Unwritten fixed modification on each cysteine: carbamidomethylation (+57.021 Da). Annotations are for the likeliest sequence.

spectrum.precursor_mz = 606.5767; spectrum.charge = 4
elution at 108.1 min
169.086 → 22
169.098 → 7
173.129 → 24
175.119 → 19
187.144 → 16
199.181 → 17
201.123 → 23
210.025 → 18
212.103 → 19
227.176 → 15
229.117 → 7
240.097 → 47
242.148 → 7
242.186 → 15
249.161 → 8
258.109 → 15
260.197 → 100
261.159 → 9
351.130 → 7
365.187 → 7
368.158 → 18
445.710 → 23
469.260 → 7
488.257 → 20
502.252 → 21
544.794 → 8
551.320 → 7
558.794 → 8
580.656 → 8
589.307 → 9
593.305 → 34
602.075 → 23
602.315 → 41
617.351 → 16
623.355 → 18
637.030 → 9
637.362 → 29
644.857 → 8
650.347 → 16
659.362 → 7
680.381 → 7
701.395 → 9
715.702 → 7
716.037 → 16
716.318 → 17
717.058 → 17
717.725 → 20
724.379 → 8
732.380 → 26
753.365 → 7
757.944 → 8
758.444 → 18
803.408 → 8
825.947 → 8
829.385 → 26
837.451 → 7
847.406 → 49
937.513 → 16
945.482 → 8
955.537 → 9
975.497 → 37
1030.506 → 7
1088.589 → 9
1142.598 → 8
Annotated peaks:
- 260.20: y2 +IK
- 617.35: y5 +LED
- 732.38: y6 +D
- 847.41: y7 +D
- 975.50: y8 +K
- 488.26: y8 2+
- 1088.59: y9 +I
- 544.79: y9 2+
- 644.86: y11 2+ +SI
- 701.40: y12 2+ +I
- 757.94: y13 2+ +L
- 551.32: y14 3+ +H
- 637.03: y17 3+ +GLS
- 242.19: y2-H2O
- 829.39: y7-H2O
- 240.10: b2-NH3
- 368.16: b3-NH3
- 753.37: b7-H2O
- 445.71: b8-H2O 2+
- 502.25: b9-H2O 2+
- 558.79: b10-H2O 2+
- 602.32: b11-H2O 2+
- 837.45: b15-NH3 2+
- 602.08: parent-NH3 4+
- 173.13: LS-CO internal
- 199.18: LI-CO internal
- 201.12: LS internal
- 227.18: LI internal
- 229.12: DL internal
- 258.11: QE internal
- 637.36: y17 3+ isotope
- 758.44: y13 2+ isotope
Top candidate: QQQEGLSHLISIIKDDLEDIK selected as M+1
Chance of being right: 85%
Other contenders: none
Modifications: none | Chemical formula: C105H176N28O37 | Monoisotopic mass: 2421.2751 Da | Share of listed intensity explained: 64% | Cleavages seen: 11 of 20 | From protein: Nucleoporin p54 (NUP54, Q7Z3B4) | Residues: 469-489 | Observed mass: 2422.278 Da (M+1 peak)

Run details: Source organism: Homo sapiens. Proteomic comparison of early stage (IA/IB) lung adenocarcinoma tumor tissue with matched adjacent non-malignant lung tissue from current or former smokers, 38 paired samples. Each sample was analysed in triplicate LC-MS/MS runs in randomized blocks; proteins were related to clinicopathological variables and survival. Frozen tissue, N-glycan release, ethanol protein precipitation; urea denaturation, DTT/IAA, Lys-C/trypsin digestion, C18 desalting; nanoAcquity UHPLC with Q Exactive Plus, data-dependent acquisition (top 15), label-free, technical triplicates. The enzyme used for digestion was trypsin. The data were collected using HCD fragmentation.